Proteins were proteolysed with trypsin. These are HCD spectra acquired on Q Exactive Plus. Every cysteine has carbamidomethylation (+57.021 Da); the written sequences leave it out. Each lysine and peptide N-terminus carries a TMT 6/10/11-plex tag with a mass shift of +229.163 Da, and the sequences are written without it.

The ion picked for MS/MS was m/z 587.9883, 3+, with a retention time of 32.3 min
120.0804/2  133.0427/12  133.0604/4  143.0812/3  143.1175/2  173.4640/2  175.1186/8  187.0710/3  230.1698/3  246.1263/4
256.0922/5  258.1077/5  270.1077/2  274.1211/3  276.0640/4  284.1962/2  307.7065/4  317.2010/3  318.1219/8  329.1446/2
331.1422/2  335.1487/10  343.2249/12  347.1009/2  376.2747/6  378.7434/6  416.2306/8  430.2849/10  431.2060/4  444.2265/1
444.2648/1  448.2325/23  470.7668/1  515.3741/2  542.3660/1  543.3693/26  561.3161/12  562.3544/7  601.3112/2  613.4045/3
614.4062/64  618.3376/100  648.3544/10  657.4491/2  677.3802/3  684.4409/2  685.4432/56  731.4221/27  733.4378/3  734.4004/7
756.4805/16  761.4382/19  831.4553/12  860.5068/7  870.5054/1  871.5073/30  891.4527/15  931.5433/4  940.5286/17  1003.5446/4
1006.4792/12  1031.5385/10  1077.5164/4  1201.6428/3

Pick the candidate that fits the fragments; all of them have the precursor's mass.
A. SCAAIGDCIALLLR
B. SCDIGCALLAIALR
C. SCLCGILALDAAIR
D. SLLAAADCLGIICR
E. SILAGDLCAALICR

Choice D (SLLAAADCLGIICR). Per candidate, the matched b and y ions number 2 for A, 3 for B, 3 for C, 18 for D and 9 for E.

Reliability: 99%
Fragment annotation: 133.0427 imm. C(cam); 143.0812 internal AA; 175.1186 y1+; 187.0710 internal AD; 230.1698 whole tag; 246.1263 internal CL-CO; 258.1077 internal AAD; 274.1211 internal CL; 276.0640 internal DC; 284.1962 internal LGI; 317.2010 b1+; 318.1219 y2-NH3+; 329.1446 internal AAAD; 331.1422 internal CLG; 335.1487 y2+; 347.1009 internal ADC; 430.2849 b2+; 431.2060 y3-NH3+; 444.2265 internal CLGI; 448.2325 y3+; 515.3741 a3+; 543.3693 b3+; 561.3161 y4+; 601.3112 y5-NH3+; 614.4062 b4+; 618.3376 y5+; 657.4491 a5+; 685.4432 b5+; 731.4221 y6+; 756.4805 b6+; 871.5073 b7+; 891.4527 y7+; 1003.5446 a8+; 1006.4792 y8+; 1031.5385 b8+; 1077.5164 y9+; 1201.6428 b10+